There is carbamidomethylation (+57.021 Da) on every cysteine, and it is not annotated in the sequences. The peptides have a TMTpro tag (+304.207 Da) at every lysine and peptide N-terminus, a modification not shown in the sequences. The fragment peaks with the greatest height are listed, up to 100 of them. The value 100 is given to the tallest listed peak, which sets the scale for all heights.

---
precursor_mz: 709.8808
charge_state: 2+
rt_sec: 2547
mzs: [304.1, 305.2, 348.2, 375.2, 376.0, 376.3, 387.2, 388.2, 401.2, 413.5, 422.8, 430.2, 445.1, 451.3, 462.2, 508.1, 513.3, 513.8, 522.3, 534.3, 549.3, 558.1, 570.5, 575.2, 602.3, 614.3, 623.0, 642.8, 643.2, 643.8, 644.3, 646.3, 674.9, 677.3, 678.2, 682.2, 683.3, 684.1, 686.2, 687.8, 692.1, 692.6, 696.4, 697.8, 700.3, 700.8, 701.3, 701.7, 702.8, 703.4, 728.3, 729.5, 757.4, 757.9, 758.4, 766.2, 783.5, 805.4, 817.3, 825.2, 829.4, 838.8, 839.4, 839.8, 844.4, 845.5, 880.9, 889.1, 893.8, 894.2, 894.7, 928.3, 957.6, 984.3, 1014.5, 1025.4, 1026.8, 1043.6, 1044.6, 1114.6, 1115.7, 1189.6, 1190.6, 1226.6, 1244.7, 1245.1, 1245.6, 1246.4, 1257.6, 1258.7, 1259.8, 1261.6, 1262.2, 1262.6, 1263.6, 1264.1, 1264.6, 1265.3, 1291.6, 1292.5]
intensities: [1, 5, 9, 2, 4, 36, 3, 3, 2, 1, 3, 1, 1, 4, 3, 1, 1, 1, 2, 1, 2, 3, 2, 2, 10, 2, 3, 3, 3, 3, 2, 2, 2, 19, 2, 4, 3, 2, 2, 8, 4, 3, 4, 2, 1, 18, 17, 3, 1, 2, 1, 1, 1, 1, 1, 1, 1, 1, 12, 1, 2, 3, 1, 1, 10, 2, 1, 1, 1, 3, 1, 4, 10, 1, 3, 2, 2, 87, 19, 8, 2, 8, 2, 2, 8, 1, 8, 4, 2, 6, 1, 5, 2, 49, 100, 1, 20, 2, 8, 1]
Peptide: APENGALGTER
Assignment confidence: 99%
Mods: only the fixed ones; Calculated mass: 1417.7486 Da; Precursor mass error: -1.1 ppm; Cleavages seen: 7 of 10; Organism: Streptomyces formicae
Peak identities: y_10 1043.6; b_1 376.3; y_10 13C 1044.6; parent-18^2 700.8; y_8 817.3; b_3 602.3; b_6 844.4; b_7 957.6; a_1 348.2; b_10 1244.7; y_9-18 928.3; b_8 1014.5; y_3-17 388.2; y_4 462.2; y_3-18 387.2; y_6 646.3; b_6 13C 845.5

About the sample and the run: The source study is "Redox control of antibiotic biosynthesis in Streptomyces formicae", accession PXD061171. Species of origin: Streptomyces formicae. Digestion: trypsin. Acquisition: CID on Orbitrap Eclipse. Low-resolution MS/MS; allow 0.5 m/z on fragment masses.